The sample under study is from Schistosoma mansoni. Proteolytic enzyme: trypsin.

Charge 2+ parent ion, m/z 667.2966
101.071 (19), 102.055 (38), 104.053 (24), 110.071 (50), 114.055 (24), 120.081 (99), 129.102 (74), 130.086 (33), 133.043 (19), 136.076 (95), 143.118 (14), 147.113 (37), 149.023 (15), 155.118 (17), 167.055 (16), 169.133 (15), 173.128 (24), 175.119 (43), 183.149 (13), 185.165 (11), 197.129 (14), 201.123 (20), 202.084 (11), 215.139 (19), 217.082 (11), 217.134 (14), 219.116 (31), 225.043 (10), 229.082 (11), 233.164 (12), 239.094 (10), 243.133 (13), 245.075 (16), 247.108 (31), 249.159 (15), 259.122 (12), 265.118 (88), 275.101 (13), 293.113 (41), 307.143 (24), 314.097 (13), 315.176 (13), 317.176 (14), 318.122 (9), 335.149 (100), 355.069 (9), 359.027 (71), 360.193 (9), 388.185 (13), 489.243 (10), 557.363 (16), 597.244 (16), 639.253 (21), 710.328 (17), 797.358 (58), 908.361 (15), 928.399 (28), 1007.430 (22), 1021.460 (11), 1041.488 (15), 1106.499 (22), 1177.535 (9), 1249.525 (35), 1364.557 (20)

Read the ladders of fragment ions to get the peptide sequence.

Charge 2+ and m/z 667.2966 put the neutral mass of the precursor at 1332.579 Da.

y series | from C-terminus | start H2O + H+ (19.018):
y1 175.119: +156.101 = R
y2 335.149: +160.030 = C(+57.02)
y4 597.244: +262.095 = a gap that fits D + F, or M + M (order open)
y5 710.328: +113.084 = L/I
y6 797.358: +87.030 = S
y7 928.399: +131.041 = M
y8 1041.488: +113.089 = L/I
The whole peptide (MH+) lies 292.10 above the last y ion, matching a gap that fits E + Y (order open)

These singly charged ions give only part of the sequence: [gap 292.10]LMSL[gap 262.095]C[Carbamidomethyl]R. Mass does not tell L from I, so L stands for either.

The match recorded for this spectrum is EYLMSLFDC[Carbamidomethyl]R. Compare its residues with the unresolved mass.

292.10 = EY (calculated 292.106)
262.095 = FD (calculated 262.095)
The whole peptide comes to 1332.584 Da, against 1332.579 measured.

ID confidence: secure
Fragment annotation: {"y2": 335.149, "imm. F": 120.081, "imm. Y": 136.076, "a2": 265.118, "y6": 797.358, "y1": 175.119, "b2": 293.113, "a1": 102.055, "y7": 928.399, "imm. M": 104.053, "int(SL-CO)": 173.128, "int(SL)": 201.123, "imm. C(cam)": 133.043, "y5": 710.328, "y4": 597.244, "y8": 1041.488, "b2-H2O": 275.101, "b3-H2O": 388.185, "y2-NH3": 318.122}